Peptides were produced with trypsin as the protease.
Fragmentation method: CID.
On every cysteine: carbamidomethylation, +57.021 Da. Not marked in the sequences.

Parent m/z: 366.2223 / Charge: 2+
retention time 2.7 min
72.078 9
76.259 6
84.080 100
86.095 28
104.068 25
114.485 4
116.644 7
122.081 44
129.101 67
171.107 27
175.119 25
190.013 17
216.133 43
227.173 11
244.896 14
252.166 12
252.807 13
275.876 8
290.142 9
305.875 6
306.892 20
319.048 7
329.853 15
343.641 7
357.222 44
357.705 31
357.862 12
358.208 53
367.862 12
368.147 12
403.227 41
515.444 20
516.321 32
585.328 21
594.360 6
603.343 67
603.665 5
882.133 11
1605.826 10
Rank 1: KSAANLK
Est. probability: 90%
Other possibilities: none found
Mods: none | Elemental formula: C31H58N10O10 | Theoretical neutral mass: 730.4337 Da | Matched intensity: 54% | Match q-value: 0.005 | Observed mass: 730.430 Da | Termini: one end was not made by the enzyme | Order not shown by the fragments: N5-L6
Fragment ions: 84.080 K-NH3 immonium | 86.095 L/I immonium | 129.101 y1-H2O | 216.133 b2 | 357.222 parent-H2O(2+) | 357.705 parent-NH3(2+) | 358.208 b4 | 516.321 y5 | 585.328 b6 | 603.343 y6